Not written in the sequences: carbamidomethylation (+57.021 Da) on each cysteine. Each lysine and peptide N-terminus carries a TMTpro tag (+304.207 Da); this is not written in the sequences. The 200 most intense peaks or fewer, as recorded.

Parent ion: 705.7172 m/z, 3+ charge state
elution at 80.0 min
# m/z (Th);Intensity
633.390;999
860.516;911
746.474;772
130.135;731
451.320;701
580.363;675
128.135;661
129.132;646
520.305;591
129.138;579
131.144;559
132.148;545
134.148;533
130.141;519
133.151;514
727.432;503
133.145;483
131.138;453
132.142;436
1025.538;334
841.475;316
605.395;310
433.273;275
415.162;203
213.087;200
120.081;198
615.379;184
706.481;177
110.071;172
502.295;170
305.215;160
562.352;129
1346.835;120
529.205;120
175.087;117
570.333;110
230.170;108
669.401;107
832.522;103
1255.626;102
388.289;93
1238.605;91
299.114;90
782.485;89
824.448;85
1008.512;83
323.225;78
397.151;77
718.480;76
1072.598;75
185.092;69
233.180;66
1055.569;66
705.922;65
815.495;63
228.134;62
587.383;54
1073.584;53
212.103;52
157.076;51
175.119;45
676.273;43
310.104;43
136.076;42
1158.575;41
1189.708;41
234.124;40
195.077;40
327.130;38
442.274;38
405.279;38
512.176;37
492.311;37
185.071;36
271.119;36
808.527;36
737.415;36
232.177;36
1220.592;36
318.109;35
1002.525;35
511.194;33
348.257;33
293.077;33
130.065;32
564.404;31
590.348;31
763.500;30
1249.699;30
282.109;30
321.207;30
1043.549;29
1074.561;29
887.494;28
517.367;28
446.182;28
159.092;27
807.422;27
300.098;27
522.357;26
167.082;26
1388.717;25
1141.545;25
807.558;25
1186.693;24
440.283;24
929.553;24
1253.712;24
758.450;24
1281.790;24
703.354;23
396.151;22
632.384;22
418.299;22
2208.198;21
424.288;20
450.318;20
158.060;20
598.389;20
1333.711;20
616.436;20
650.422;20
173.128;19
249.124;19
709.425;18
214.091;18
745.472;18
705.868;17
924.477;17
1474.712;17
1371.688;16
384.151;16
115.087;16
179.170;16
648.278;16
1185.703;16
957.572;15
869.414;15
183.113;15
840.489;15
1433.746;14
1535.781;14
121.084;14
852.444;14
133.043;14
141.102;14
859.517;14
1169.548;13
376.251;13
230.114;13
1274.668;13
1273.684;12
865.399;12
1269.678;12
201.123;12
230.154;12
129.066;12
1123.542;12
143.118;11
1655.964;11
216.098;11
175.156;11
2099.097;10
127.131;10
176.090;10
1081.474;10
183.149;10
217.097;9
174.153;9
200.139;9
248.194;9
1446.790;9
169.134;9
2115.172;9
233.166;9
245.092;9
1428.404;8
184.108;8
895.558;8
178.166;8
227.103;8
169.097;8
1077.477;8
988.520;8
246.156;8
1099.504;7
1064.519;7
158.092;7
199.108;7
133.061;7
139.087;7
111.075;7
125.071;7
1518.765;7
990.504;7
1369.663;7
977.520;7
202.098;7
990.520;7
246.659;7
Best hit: QSIINPDW(+15.99)NFEK
How sure: fairly high
PTMs: oxidation on W8
Precursor mass error: +0.2 ppm
Explained intensity: 80%
Precursor neutral mass: 2114.130 Da
Order taken from the database: none
Peak annotations: 451.32 = y1, 580.36 = y2, 727.43 = y3, 841.48 = y4, 1043.55 = y5, 1158.58 = y6, 1255.63 = y7, 1369.66 = y8, 433.27 = b1, 520.31 = b2, 633.39 = b3, 746.47 = b4, 860.52 = b5, 957.57 = b6, 1072.60 = b7, 1274.67 = b8, 1388.72 = b9, 1535.78 = b10, 562.35 = y2-H2O, 709.43 = y3-H2O, 824.45 = y4-NH3, 1025.54 = y5-H2O, 1141.55 = y6-NH3, 1238.61 = y7-NH3, 502.30 = b2-H2O, 615.38 = b3-H2O, 1055.57 = b7-NH3, 1371.69 = b9-NH3, 1518.77 = b10-NH3, 405.28 = a1, 492.31 = a2, 605.40 = a3, 718.48 = a4, 832.52 = a5, 173.13 = int(SI-CO), 183.11 = int(SI-H2O), 184.11 = int(NP-CO), 185.09 = int(PD-CO), 200.14 = int(IN-CO), 201.12 = int(SI), 212.10 = int(NP), 213.09 = int(PD), 228.13 = int(IN), 318.11 = int(DW(+15.99)), 327.13 = int(NPD), 415.16 = int(PDW(+15.99)), 529.21 = int(NPDW(+15.99)), 676.27 = int(PDW(+15.99)NF), 120.08 = imm. F, 159.09 = imm. W, 305.22 = cleaved tag, 127.13 = reporter, 128.14 = reporter, 129.13 = reporter, 129.14 = reporter, 130.14 = reporter, 130.14 = reporter, 131.14 = reporter, 131.14 = reporter, 132.14 = reporter, 132.15 = reporter, 133.15 = reporter, 133.15 = reporter, 134.15 = reporter, 121.08 = imm. F iso1, 214.09 = int(PD) iso1

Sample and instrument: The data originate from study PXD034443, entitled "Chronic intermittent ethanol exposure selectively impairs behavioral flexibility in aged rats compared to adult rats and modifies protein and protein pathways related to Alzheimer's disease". Sample organism: Rattus norvegicus. Recorded for this sample: material: hippocampus; time: aged (70 weeks old at start); tmt mix: ethanol gavage and water gavage rats; fraction: 6. Digest: trypsin. Instrument: Q Exactive HF.